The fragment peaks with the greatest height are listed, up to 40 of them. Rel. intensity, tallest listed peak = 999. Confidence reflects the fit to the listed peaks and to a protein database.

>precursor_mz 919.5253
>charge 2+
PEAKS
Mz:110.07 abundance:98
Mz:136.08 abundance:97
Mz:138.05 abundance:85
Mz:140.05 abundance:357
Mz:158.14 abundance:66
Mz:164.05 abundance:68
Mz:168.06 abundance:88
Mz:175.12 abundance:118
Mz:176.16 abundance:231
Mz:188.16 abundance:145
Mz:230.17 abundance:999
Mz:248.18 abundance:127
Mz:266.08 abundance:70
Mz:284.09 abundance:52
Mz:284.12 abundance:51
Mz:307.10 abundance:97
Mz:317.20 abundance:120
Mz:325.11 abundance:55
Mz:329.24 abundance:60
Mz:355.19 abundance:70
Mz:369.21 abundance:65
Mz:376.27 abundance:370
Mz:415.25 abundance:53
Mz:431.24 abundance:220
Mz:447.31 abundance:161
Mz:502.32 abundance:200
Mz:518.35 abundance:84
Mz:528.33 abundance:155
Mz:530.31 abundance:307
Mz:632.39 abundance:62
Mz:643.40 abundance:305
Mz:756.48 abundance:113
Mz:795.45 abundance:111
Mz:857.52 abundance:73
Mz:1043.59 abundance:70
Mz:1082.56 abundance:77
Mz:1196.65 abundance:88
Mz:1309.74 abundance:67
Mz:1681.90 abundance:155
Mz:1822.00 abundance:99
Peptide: (tmt)-SNVLLTADYNAAK(tmt), probability 0.99
Elemental formula: C76[13C]8H138N18[15N]2O25 | Monoisotopic mass: 1837.0351 Da | Precursor error: +0.5 ppm | Intensity explained: 57% | Bond coverage: 11 of 12 | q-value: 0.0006 | Residues the ladder does not order: A7-D8
Ions assigned: [(136.08, "Y immonium"), (230.17, "tag ion"), (317.20, "b1"), (376.27, "y1"), (431.24, "b2"), (447.31, "y2"), (502.32, "a3"), (518.35, "y3"), (530.31, "b3"), (632.39, "y4"), (643.40, "b4"), (756.48, "b5"), (795.45, "y5"), (857.52, "b6"), (1043.59, "b8"), (1082.56, "y8")]

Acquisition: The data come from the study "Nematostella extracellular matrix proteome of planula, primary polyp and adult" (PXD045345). Sample origin: Nematostella vectensis. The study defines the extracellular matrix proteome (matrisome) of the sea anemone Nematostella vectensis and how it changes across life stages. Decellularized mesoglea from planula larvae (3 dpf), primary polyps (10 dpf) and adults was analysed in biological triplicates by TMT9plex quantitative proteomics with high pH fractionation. Proteolysis was carried out with trypsin. Data were collected on Q Exactive.